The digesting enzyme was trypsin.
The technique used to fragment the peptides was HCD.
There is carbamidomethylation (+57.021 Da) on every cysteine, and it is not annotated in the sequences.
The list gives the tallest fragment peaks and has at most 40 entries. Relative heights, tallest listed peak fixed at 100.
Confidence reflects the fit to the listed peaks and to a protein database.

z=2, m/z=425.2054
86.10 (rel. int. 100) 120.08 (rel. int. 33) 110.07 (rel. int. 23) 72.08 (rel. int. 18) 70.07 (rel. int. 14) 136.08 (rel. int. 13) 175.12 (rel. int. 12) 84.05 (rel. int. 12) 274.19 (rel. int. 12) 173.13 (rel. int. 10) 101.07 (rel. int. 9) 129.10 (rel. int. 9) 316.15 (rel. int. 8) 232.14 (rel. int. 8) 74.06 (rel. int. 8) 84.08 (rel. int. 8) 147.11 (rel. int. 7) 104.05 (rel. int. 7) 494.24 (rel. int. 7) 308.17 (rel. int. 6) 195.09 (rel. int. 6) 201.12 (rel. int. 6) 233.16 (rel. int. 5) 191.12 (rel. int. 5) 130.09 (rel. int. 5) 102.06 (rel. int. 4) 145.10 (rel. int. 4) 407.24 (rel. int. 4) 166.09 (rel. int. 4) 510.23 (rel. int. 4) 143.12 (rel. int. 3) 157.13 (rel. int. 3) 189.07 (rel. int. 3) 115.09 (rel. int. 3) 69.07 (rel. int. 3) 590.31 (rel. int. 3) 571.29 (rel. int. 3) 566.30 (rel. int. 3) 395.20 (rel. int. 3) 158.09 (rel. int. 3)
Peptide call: AFHFDGR
Est. probability: 70%
Could also be: none
Fragment matches:
120.08	imm F
110.07	imm H
175.12	y1
316.15	y5++
232.14	y2
494.24	y4
191.12	a2
158.09	y1-NH3